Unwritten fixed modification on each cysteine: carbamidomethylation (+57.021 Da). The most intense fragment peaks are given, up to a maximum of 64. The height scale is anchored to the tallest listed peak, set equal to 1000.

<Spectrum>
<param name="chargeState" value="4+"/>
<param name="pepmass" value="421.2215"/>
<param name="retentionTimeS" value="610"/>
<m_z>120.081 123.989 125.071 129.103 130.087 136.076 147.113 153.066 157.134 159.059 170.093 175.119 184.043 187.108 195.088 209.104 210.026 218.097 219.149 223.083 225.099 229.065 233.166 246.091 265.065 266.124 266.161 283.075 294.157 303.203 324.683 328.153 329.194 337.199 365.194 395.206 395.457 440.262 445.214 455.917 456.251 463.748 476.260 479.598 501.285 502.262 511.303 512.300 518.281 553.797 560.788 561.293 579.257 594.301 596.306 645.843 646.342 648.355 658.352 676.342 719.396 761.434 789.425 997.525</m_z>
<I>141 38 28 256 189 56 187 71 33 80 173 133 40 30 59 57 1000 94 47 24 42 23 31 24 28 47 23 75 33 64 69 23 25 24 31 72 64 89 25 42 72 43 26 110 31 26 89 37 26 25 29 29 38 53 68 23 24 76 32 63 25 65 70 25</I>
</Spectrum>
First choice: NMATRPYSIHAHGVK
ID confidence: almost certain, 99%
Modifications: none; Molecular formula: C73H116N24O20S; Calculated mass: 1680.8518 Da; Error: +3.0 ppm; Backbone bonds with an ion: 7 of 14; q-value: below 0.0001; Protein match: Ceruloplasmin (Cp, Q61147); Residues: 821-835; Order taken from the database: N1-M2, T4-I9, G13-V14
Annotated peaks:
ion	m/z
y1-18	129.10
y1-17	130.09
Y immonium	136.08
y1	147.11
a2	218.10
b2-17	229.07
b2	246.09
internal AHG	266.12
internal HGV	294.16
y3	303.20
y6^2	324.68
internal ATR	329.19
internal AHGV	365.19
y4	440.26
y12^3	455.92
y13^3	479.60
y5	511.30
p^3	561.29
y6	648.36

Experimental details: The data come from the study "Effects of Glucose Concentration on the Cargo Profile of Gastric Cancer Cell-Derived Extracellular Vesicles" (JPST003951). Sample source (organism): Mus musculus. Recorded for this sample: strain: GAN-KP gastric cancer cells; material: extracellular vesicles from conditioned medium. The digest was prepared with trypsin. Instrument for these spectra: Q Exactive.